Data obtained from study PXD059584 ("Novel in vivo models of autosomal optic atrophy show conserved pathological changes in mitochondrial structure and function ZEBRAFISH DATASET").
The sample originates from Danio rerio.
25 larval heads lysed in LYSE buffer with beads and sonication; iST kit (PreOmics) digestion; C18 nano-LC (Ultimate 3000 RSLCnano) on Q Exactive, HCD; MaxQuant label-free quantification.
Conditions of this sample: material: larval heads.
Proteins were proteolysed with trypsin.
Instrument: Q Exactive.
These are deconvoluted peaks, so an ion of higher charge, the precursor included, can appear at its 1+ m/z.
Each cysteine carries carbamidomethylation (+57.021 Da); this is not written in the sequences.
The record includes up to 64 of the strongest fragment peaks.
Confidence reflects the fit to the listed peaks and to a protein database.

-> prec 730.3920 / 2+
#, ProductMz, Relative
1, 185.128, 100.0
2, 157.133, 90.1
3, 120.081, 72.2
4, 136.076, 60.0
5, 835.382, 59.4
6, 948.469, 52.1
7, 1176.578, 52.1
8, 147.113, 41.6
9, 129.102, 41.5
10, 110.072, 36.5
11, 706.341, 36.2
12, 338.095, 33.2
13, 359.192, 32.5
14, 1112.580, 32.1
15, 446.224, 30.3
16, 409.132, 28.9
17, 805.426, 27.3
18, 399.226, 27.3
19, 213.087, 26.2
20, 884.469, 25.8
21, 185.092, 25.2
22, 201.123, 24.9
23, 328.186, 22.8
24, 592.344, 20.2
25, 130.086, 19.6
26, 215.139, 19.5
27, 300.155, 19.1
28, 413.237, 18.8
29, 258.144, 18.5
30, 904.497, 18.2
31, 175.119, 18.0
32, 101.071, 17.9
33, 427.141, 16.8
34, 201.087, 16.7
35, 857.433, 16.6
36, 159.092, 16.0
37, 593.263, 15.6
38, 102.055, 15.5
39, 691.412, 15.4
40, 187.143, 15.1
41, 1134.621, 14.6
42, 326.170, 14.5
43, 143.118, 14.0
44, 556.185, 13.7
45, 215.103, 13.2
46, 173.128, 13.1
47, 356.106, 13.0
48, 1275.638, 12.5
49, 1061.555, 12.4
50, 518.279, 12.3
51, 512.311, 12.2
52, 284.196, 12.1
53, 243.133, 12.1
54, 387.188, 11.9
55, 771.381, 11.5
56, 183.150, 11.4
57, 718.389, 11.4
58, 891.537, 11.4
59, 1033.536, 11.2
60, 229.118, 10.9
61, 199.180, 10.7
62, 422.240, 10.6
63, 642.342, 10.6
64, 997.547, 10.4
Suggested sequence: ALVDLLELM[+15.9949]SPDK (prob. 0.99)
Modifications: oxidation on M9
Elemental formula: C64H110N14O22S
Calculated monoisotopic mass: 1458.7640 Da
Mass error: +3.7 ppm
Matched intensity: 49%
Backbone bonds with an ion: 10 of 12
Protein match: Carnitine O-palmitoyltransferase 1, liver isoform (LOC100333227, A0AC58ISI1)
Neutral mass: 1458.769 Da
Ion assignments:
- 102.055: immonium E
- 129.102: y1-H2O
- 130.086: y1-NH3
- 147.113: y1
- 157.133: a2
- 185.128: b2
- 284.196: b3
- 328.186: internal LVD
- 359.192: y3
- 399.226: b4
- 446.224: y4
- 512.311: b5
- 593.263: y5
- 642.342: y6-CH4SO
- 706.341: y6
- 771.381: y7-CH4SO
- 835.382: y7
- 884.469: y8-CH4SO
- 948.469: y8
- 1061.555: y9
- 1112.580: y10-CH4SO
- 1176.578: y10
- 1275.638: y11